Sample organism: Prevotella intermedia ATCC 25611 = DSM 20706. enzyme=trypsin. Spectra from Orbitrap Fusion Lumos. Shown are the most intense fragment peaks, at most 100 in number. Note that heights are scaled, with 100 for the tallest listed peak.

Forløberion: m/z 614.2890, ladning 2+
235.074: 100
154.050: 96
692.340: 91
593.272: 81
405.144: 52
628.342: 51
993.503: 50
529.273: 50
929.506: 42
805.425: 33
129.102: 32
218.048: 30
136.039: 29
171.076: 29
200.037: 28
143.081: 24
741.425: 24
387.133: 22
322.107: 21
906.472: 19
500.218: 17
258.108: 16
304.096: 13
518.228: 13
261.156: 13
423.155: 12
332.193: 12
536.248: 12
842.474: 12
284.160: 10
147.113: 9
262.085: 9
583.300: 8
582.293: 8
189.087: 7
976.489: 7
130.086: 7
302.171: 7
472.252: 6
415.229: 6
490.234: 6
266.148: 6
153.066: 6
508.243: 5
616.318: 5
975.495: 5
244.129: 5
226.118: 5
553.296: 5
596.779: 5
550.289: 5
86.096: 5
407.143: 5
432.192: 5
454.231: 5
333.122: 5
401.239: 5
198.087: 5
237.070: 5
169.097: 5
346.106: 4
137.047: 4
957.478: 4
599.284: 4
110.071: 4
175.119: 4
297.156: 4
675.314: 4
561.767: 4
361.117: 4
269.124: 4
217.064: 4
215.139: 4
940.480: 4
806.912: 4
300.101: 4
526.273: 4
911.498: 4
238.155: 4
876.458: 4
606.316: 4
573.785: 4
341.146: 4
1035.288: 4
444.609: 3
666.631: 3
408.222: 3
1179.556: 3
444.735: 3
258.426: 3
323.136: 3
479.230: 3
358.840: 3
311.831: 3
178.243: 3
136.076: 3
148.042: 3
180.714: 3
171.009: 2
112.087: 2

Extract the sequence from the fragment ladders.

Precursor record: m/z 614.2890 | charge 2+ | neutral mass 1226.563 Da.

y ions: C-terminus first, starting mass water plus a proton (19.018):
y1 147.113: +128.095 = K
y2 261.156: +114.043 = N
y3 332.193: +71.037 = A
y4 479.230: +147.037 = M(+15.99)
y ion 593.272: +114.042 = possibly N, or G + G
y ion 805.425: +212.153 = a gap (could be L/I + V, in either order)
y ion 906.472: +101.047 = T
y ion 993.503: +87.031 = S
Between the last y ion and the whole peptide (MH+): 234.07 = a gap (could be M(+15.99) + S, in either order)

b fragments, read from the N-terminus, starting with one proton (1.007):
b2 235.074: +234.067 = a gap (could be M(+15.99) + S, in either order)
b3 322.107: +87.033 = S
b4 423.155: +101.048 = T

These steps get as far as (234.067 Da)ST(212.153 Da)(114.042 Da)M[Oxidation]ANK, leaving the gaps open.

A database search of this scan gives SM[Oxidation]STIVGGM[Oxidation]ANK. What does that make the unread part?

The gap of 234.067 is SM[Oxidation], calculated 234.067.
The gap of 212.153 is IV, calculated 212.152.
The gap of 114.042 is GG, calculated 114.043.
The peptide's calculated mass is 1226.564 Da.

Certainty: confident, 99%
Identified fragments: imm(L/I) at 86.096, y1-H2O+ at 129.102, y1-NH3+ at 130.086, y1+ at 147.113, b2-CH4SO+ at 171.076, ST internal at 189.087, TI internal at 215.139, b2-H2O+ at 217.064, b2+ at 235.074, y2-NH3+ at 244.129, b3-CH4SO+ at 258.108, y2+ at 261.156, GGM[Oxidation] internal at 262.085, STI-H2O internal at 284.160, STI internal at 302.171, b3-H2O+ at 304.096, b3+ at 322.107, y3+ at 332.193, M[Oxidation]AN internal at 333.122, STIV internal at 401.239, b4-H2O+ at 405.144, y4-CH4SO+ at 415.229, b4+ at 423.155, y9-H2O++ at 444.735, y5-CH4SO+ at 472.252, y4+ at 479.230, b5-H2O+ at 518.228, y6-CH4SO+ at 529.273, y11-H2O++ at 561.767, p-CH4SO++ at 582.293, y6+ at 593.272, y7-CH4SO+ at 628.342, y7-NH3+ at 675.314, y8-CH4SO+ at 741.425, y8+ at 805.425, y9-CH4SO+ at 842.474, y9+ at 906.472, y10-CH4SO+ at 929.506, y10-H2O+ at 975.495, y10+ at 993.503